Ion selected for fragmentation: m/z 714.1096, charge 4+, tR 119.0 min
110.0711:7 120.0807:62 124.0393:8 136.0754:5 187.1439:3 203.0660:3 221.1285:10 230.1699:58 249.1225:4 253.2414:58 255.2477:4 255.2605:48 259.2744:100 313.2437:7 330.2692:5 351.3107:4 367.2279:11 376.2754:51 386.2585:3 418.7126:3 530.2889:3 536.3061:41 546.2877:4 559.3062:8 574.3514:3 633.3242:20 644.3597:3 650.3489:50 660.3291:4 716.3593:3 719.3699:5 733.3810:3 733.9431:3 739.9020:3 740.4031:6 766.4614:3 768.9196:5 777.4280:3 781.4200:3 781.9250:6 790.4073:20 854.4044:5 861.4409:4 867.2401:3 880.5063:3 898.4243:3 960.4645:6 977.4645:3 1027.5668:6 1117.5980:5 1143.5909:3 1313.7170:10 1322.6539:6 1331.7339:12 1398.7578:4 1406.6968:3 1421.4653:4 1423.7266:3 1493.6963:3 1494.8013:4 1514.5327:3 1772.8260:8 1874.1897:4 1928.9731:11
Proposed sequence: [TMT6plex]-HYK[TMT6plex]DDLTFTFSDAGM[Oxidation]NC[Carbamidomethyl]K[TMT6plex]
Conf.: firm
Monoisotopic mass: 2852.4082 Da
Error: +0.4 ppm
Intensity explained: 53%
Bonds covered: 10 of 17
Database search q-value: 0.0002
Source protein: Uncharacterized protein (MGAL_10B060991, A0A8B6EX90)
Protein positions: 88-105
Taxon: Mytilus galloprovincialis
Residues the ladder does not order: K3-D5, L6-T7, T9-D12, G14-M15
Fragment annotation: {"y1": 376.2754, "y2": 536.3061, "y3": 650.3489, "y5": 854.4044, "b1": 367.2279, "b2": 530.2889, "b5": 1117.5980, "b5++": 559.3062, "b7": 1331.7339, "b8++": 739.9020, "b12": 1928.9731, "y3-NH3": 633.3242, "y4-CH4SO": 733.3810, "y5-CH4SO": 790.4073, "y6-CH4SO": 861.4409, "b7-H2O": 1313.7170, "b9-H2O++": 781.4200, "internal-SD": 203.0660, "internal-TF-CO": 221.1285, "internal-TF": 249.1225, "imm H": 110.0711, "imm F": 120.0807, "imm Y": 136.0754, "whole tag": 230.1699}

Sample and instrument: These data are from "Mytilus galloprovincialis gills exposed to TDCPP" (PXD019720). Taxon: Mytilus galloprovincialis. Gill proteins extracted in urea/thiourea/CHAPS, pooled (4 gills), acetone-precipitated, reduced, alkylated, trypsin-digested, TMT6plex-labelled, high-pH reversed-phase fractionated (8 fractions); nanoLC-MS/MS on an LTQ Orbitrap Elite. The sample: run type: fraction series; material: gills; mixed conditions: control, solvent control (acetone) and TDCPP 10 µg/L at 7 and 28 days; extract: high pH reversed-phase peptide fraction; fraction: fraction 7. The digestion used trypsin. The experiment used LTQ Orbitrap Elite as its mass spectrometer.